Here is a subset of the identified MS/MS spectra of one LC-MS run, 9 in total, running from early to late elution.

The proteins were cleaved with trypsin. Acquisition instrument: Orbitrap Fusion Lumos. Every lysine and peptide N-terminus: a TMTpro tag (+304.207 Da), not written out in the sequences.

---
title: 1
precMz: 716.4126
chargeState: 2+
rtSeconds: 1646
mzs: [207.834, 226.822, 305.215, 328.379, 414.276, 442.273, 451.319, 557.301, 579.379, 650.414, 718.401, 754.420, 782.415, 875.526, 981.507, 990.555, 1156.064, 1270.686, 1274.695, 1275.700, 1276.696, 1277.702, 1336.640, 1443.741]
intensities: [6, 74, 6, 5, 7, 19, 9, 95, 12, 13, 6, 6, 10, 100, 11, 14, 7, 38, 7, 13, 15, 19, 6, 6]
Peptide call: HDPQAQK
Probability correct: 98%
Close rivals: nothing close
Ions assigned:
- 451.319: y1
- 579.379: y2
- 650.414: y3
- 875.526: y5
- 990.555: y6
- 442.273: b1
- 557.301: b2
- 782.415: b4
- 981.507: b6
- 414.276: a1
- 754.420: a4
- 305.215: whole tag

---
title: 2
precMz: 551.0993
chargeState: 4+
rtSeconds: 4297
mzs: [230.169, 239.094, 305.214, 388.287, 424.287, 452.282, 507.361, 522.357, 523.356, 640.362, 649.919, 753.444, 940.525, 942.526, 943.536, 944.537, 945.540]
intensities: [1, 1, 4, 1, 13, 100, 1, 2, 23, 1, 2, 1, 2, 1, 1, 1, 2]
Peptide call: TFSIIKPNAVAK
Probability correct: 85%
Close rivals: nothing close
Ions assigned:
- 522.357: y2
- 452.282: y6^2+
- 640.362: b3
- 753.444: b4
- 649.919: b6^2+
- 305.214: whole tag

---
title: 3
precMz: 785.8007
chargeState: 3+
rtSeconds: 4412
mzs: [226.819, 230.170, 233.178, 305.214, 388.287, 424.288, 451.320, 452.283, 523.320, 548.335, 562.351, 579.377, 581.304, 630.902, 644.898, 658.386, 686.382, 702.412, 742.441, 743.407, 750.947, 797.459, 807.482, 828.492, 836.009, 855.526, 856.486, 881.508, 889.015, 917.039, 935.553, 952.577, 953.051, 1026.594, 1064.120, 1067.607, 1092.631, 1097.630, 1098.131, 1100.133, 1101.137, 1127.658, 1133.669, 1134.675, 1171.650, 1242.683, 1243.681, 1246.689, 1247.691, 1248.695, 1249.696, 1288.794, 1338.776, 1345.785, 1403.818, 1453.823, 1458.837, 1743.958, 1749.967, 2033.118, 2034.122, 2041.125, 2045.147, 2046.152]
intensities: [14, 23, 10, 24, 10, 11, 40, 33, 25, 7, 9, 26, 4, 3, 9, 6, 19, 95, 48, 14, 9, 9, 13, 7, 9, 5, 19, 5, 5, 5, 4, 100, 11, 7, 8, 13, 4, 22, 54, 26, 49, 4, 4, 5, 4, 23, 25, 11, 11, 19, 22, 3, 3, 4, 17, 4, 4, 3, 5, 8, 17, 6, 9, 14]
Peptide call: FAYGIKDPIYQK
Probability correct: 99%
Close rivals: nothing close
Ions assigned:
- 451.320: y1
- 579.377: y2
- 742.441: y3
- 855.526: y4
- 952.577: y5
- 1067.607: y6
- 917.039: y10^2+
- 452.283: b1
- 523.320: b2
- 686.382: b3
- 743.407: b4
- 856.486: b5
- 1288.794: b6
- 644.898: b6^2+
- 1403.818: b7
- 702.412: b7^2+
- 807.482: b9^2+
- 889.015: b10^2+
- 953.051: b11^2+
- 562.351: y2-17
- 935.553: y5-17
- 424.288: a1
- 658.386: a3
- 828.492: a5
- 548.335: int(KD)
- 305.214: whole tag

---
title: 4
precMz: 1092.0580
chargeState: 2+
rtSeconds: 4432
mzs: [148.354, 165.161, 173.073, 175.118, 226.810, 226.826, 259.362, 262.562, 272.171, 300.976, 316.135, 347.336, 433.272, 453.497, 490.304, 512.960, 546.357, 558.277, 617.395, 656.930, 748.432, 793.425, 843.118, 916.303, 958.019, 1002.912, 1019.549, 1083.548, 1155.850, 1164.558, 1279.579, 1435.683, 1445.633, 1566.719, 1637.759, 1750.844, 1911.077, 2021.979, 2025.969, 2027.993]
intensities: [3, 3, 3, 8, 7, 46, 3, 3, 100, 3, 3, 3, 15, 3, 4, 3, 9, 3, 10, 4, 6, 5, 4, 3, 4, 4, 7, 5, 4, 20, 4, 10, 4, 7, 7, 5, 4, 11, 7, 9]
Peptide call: QIAMGVDGANEVYNEIR
Probability correct: 99%
Close rivals: nothing close
Ions assigned:
- 175.118: y1
- 793.425: y6
- 1164.558: y10
- 1279.579: y11
- 1435.683: y13
- 1566.719: y14
- 1637.759: y15
- 1750.844: y16
- 433.272: b1
- 546.357: b2
- 617.395: b3
- 748.432: b4
- 1019.549: b7
- 1083.548: p-17^2+

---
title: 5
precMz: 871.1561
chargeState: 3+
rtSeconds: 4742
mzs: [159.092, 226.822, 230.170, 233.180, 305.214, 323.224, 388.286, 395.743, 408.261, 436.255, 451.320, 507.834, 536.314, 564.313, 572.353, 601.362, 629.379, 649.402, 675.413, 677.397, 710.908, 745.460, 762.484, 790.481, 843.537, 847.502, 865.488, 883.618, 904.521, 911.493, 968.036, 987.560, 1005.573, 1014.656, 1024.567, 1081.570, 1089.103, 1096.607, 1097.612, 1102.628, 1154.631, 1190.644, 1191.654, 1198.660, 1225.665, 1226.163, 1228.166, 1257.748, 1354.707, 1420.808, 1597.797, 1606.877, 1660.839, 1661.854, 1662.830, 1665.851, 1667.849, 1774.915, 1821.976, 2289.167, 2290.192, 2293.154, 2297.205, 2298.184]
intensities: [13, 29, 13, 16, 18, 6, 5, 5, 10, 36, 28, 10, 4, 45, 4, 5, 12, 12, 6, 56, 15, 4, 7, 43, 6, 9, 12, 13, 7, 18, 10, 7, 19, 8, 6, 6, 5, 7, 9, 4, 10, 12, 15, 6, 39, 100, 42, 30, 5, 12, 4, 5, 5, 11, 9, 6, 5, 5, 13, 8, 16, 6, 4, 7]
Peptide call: MQLIGGTWYGGEMKK
Probability correct: 99%
Close rivals: nothing close
Ions assigned:
- 451.320: y1
- 883.618: y2
- 1014.656: y3
- 507.834: y3^2+
- 572.353: y4^2+
- 1257.748: y6
- 629.379: y6^2+
- 1420.808: y7
- 710.908: y7^2+
- 1606.877: y8
- 1821.976: y11
- 911.493: y11^2+
- 968.036: y12^2+
- 1024.567: y13^2+
- 436.255: b1
- 564.313: b2
- 677.397: b3
- 790.481: b4
- 847.502: b5
- 904.521: b6
- 1005.573: b7
- 1191.654: b8
- 1354.707: b9
- 1597.797: b12
- 987.560: b7-18
- 408.261: a1
- 536.314: a2
- 649.402: a3
- 762.484: a4
- 865.488: p-17^3+
- 159.092: Imm-W
- 305.214: whole tag

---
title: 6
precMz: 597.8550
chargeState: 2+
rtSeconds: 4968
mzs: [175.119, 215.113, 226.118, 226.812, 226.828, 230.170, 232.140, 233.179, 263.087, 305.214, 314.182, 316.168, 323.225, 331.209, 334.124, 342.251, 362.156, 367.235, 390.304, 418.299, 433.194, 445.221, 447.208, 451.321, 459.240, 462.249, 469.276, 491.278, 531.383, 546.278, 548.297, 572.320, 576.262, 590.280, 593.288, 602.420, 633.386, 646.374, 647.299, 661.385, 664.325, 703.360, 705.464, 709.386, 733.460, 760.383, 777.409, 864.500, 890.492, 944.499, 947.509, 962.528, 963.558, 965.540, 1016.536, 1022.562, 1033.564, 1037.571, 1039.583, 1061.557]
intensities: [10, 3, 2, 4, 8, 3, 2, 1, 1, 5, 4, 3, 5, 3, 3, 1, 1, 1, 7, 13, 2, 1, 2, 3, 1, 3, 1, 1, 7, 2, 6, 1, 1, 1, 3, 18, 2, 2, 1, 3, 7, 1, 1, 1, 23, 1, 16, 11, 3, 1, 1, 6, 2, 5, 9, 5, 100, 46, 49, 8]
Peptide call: IIAMMVGR
Probability correct: 99%
Close rivals: nothing close
Ions assigned:
- 175.119: y1
- 232.140: y2
- 331.209: y3
- 462.249: y4
- 593.288: y5
- 664.325: y6
- 777.409: y7
- 418.299: b1
- 531.383: b2
- 602.420: b3
- 733.460: b4
- 864.500: b5
- 215.113: y2-17
- 314.182: y3-17
- 445.221: y4-17
- 576.262: y5-17
- 647.299: y6-17
- 760.383: y7-17
- 390.304: a1
- 705.464: a4
- 316.168: int(IAM)
- 334.124: int(AMM)
- 362.156: int(MMV)
- 433.194: int(AMMV)
- 447.208: int(IAMM)
- 305.214: whole tag

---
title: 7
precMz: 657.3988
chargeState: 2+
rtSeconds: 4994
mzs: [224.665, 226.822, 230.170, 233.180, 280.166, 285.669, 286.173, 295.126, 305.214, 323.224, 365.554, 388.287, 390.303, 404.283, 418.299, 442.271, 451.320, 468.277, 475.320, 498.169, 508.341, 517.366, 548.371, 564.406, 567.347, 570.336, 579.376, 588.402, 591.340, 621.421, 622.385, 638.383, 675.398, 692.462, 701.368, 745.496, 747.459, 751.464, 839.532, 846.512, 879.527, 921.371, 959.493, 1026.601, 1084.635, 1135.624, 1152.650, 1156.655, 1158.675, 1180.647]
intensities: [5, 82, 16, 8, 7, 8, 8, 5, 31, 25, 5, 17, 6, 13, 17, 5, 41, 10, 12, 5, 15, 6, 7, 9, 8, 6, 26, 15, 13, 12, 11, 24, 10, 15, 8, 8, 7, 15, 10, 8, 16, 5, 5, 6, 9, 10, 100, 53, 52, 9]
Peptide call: YVALQFLR
Probability correct: 90%
Close rivals: nothing close
Ions assigned:
- 747.459: y6
- 846.512: y7
- 468.277: b1
- 567.347: b2
- 638.383: b3
- 751.464: b4
- 879.527: b5
- 1026.601: b6
- 305.214: whole tag

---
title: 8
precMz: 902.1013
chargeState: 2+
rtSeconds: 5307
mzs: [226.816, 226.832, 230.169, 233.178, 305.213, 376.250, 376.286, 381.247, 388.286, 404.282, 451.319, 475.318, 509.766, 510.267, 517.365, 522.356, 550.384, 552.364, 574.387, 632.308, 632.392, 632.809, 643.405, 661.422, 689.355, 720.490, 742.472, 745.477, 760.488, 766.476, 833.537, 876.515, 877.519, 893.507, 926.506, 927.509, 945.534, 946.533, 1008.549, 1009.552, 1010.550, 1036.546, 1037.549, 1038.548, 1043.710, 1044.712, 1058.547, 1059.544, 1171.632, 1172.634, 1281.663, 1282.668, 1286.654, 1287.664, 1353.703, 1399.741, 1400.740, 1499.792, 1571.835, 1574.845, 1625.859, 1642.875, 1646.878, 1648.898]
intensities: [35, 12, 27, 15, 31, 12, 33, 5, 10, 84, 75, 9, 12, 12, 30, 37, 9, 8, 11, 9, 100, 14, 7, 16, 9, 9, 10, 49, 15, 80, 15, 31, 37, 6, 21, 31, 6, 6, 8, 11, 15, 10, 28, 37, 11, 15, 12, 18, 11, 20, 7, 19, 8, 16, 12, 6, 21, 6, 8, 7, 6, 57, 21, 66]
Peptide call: AVVSVPIIGIVK
Probability correct: 99%
Close rivals: nothing close
Ions assigned:
- 451.319: y1
- 550.384: y2
- 720.490: y4
- 1043.710: y7
- 522.356: y7^2+
- 376.250: b1
- 475.318: b2
- 574.387: b3
- 661.422: b4
- 760.488: b5
- 643.405: b4-18
- 742.472: b5-18
- 305.213: whole tag

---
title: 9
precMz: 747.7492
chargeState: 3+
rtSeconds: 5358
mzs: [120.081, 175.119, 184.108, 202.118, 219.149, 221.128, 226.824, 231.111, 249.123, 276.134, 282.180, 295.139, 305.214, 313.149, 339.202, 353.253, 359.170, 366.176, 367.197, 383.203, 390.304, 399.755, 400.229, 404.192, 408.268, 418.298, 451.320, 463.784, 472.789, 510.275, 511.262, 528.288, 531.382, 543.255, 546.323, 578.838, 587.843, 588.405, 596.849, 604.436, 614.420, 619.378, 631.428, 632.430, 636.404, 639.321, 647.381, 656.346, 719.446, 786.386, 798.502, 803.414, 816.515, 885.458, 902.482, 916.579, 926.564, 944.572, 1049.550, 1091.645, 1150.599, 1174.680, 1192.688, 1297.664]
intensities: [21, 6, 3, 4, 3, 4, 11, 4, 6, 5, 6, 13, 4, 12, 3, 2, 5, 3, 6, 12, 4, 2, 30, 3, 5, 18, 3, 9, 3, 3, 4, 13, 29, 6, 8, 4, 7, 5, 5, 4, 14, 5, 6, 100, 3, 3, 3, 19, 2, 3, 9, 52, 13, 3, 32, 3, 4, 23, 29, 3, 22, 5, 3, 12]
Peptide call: LLTPSQFTFVFQQPQR
Probability correct: 99%
Close rivals: nothing close
Ions assigned:
- 175.119: y1
- 400.229: y3
- 528.288: y4
- 656.346: y5
- 803.414: y6
- 902.482: y7
- 1049.550: y8
- 1150.599: y9
- 1297.664: y10
- 418.298: b1
- 531.382: b2
- 632.430: b3
- 816.515: b5
- 944.572: b6
- 1091.645: b7
- 1192.688: b8
- 383.203: y3-17
- 510.275: y4-18
- 511.262: y4-17
- 639.321: y5-17
- 786.386: y6-17
- 885.458: y7-17
- 614.420: b3-18
- 798.502: b5-18
- 926.564: b6-18
- 1174.680: b8-18
- 390.304: a1
- 604.436: a3
- 916.579: a6
- 221.128: int(FT-28)
- 231.111: int(FT-18)
- 249.123: int(FT)
- 276.134: int(QF)
- 295.139: int(PSQ-18)
- 313.149: int(PSQ)
- 404.192: int(FQQ)
- 120.081: Imm-F
- 305.214: whole tag